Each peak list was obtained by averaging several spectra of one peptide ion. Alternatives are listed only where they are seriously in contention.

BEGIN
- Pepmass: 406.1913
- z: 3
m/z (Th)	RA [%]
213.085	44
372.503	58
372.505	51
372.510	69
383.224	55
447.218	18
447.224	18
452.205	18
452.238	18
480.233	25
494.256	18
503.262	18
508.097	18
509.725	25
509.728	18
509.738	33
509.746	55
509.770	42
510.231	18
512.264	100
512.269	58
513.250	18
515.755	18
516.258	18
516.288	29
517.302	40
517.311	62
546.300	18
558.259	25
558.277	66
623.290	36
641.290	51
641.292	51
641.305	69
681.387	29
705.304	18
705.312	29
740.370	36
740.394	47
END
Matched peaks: 372.51 y9+++, 383.22 y3, 494.26 y4-H2O, 509.74 y8++, 510.23 y8++ isotope, 512.26 y4, 558.26 y9++, 623.29 y5-H2O, 641.31 y5, 705.31 b6, 740.37 y6
Peptide matches: {"TPDYVEEAHR": "high, 99%"}
Mods: none | Theoretical neutral mass: 1215.5520 Da | Order taken from the database: D3-Y4, A8-R10

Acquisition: Origin (species): Zea mays. The spectra were recorded with CID fragmentation.